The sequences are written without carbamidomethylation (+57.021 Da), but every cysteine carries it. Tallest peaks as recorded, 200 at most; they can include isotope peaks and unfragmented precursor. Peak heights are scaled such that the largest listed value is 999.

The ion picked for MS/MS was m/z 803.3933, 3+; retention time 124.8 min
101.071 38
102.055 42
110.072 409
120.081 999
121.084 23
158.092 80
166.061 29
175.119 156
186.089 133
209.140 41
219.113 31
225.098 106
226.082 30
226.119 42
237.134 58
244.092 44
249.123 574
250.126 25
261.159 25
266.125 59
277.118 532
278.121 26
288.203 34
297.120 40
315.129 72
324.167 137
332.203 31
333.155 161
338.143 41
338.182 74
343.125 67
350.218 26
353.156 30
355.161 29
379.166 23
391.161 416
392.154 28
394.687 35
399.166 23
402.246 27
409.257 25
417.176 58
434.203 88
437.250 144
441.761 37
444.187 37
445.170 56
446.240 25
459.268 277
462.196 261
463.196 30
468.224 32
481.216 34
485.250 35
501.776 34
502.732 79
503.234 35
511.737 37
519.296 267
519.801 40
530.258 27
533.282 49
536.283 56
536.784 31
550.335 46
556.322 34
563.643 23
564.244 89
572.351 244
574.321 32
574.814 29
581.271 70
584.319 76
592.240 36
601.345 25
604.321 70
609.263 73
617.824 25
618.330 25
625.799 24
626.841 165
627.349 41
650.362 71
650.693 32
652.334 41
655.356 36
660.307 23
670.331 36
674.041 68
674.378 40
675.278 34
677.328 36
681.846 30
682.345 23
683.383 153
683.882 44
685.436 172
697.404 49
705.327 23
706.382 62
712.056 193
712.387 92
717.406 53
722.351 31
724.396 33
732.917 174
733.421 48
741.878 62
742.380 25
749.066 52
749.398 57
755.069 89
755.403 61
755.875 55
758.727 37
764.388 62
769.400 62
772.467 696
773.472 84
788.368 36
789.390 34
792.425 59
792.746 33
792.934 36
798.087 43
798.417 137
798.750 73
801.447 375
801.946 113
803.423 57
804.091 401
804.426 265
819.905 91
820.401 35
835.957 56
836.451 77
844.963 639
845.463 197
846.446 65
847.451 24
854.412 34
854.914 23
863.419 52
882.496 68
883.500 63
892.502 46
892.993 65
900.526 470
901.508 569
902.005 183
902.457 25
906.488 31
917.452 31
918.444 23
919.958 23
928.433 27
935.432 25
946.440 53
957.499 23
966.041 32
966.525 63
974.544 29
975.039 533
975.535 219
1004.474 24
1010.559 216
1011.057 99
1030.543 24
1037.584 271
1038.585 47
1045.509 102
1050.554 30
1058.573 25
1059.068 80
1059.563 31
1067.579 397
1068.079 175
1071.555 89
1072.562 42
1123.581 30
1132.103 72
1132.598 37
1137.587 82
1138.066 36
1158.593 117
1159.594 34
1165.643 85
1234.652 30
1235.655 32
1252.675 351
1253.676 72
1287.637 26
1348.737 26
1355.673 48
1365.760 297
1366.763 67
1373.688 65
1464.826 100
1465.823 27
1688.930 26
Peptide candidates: {"[Formyl]-HGVDTHLFSVESPQELAAWTR": "35%", "HGVDT[Formyl]HLFSVESPQELAAWTR": "15%"}
The site of the modification is ambiguous.
Ion assignments (top candidate):
101.071	Imm-Q
102.055	Imm-E
110.072	Imm-H
120.081	Imm-F
121.084	Imm-F isotope
158.092	y1-NH3
166.061	b1
175.119	y1
338.143	b6++
394.687	b7++
468.224	b8++
502.732	b9-H2O++
503.234	b9-H2O++ isotope
511.737	b9++
533.282	y4
536.283	y9++
536.784	y9++ isotope
604.321	y5
625.799	b11++
660.307	b12-H2O++
675.278	b6
717.406	y6
788.368	b7
846.446	y7
847.451	y7 isotope
935.432	b8
1071.555	y9
1072.562	y9 isotope
1158.593	y10
1159.594	y10 isotope
1287.637	y11

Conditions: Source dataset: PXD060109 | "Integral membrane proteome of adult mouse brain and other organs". The specimen is from Mus musculus. Experimental condition: genotype: wild type; material: skeletal muscle; extract: integral membrane fraction (carbonate-extracted); time: adult. Protein cleavage by trypsin.